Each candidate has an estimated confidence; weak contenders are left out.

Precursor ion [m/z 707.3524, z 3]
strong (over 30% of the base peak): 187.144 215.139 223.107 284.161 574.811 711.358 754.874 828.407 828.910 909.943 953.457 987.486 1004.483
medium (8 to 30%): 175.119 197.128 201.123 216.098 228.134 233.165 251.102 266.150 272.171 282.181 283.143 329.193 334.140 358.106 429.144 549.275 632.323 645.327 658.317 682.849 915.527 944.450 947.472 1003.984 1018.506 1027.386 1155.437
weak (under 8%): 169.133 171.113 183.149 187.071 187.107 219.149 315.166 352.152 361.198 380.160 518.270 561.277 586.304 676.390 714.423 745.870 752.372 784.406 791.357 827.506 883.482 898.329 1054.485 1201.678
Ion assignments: 175.12 y1 | 645.33 y7 | 518.27 y10(2+) | 574.81 y11(2+) | 632.32 y12(2+) | 682.85 y13(2+) | 711.36 y14(2+) | 754.87 y15(2+) | 828.41 y16(2+) | 909.94 y17(2+) | 953.46 y18(2+) | 1003.98 y19(2+) | 215.14 b2 | 784.41 y8-NH3 | 947.47 y9-NH3 | 1018.51 y10-NH3 | 745.87 y15-H2O(2+) | 944.45 y18-H2O(2+) | 197.13 b2-H2O | 284.16 b3-H2O | 187.14 a2 | 216.10 int(ASG) | 223.11 int(SY-CO) | 251.10 int(SY) | 334.14 int(TSY-H2O) | 352.15 int(TSY) | 828.91 y16(2+) isotope | 1004.48 y19(2+) isotope
What it could be:
  ITSYFSGTDLAYRPGTASGR | 99%
Chemical formula: C93H142N26O31
Error: +0.9 ppm
Matched intensity: 70%
Backbone bonds with an ion: 12 of 19
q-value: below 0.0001
Protein match: ABC transporter, periplasmic substrate-binding protein (SPO2066, Q5LRQ9)
Measured neutral mass: 2119.035 Da

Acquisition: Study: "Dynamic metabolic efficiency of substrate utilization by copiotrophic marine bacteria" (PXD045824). Organisms in this study: Alteromonas macleodii and Ruegeria pomeroyi DSS-3. Peptides were produced with trypsin as the protease. Data acquired on Orbitrap Fusion.